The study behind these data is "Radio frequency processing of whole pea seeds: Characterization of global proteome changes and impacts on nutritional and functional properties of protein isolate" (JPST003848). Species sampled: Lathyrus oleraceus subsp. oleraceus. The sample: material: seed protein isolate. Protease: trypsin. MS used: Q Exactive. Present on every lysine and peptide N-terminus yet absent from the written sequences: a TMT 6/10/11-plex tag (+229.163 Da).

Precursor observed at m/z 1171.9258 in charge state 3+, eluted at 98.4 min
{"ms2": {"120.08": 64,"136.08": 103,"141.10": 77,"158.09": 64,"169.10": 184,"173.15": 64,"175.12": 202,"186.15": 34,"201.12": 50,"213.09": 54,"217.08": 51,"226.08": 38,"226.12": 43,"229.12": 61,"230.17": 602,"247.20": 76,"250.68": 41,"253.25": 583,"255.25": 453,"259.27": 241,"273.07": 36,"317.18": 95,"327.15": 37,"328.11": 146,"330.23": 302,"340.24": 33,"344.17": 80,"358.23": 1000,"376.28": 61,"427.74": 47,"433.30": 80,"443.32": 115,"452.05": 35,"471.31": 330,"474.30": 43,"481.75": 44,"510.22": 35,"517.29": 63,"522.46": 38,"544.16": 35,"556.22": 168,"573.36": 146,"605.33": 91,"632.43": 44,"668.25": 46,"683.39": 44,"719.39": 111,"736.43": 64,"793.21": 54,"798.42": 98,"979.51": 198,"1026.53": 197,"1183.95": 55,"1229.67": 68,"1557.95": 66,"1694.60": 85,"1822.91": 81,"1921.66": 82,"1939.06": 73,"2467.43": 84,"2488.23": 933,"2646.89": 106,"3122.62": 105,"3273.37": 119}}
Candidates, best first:
* QIPDDLDPALYGFSEADLDREFFLGVWR | 90%
Mods: only the fixed ones; Formula: C160[13C]4H238N37[15N]O48; Precursor error: +2.9 ppm; Explained intensity: 59%; Bond coverage: 9 of 27; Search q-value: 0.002; Protein match: 2-oxoglutarate dehydrogenase, mitochondrial (KIW84_035600, A0A9D4Y1Z3); Residues: 149-176; Precursor neutral mass: 3512.756 Da; Order not shown by the fragments: P3-D4, L6-D7, P8-D17, L18-D19, R20-L24, G25-W27
Annotated peaks:
ion	m/z
immonium F	120.08
immonium Y	136.08
internal-PA-CO	141.10
y_1-NH3	158.09
internal-PA	169.10
y_1	175.12
internal-DL-CO	201.12
internal-PD	213.09
internal-SE	217.08
internal-DL	229.12
tag ion	230.17
internal-PDD	328.11
a_1	330.23
y_2-NH3	344.17
b_1	358.23
a_2	443.32
b_2	471.31
y_4	517.29
internal-PDDLD	556.22
y_9^2	605.33
b_4	683.39
y_11^2	719.39
b_5	798.42
b_7	1026.53
y_21	2488.23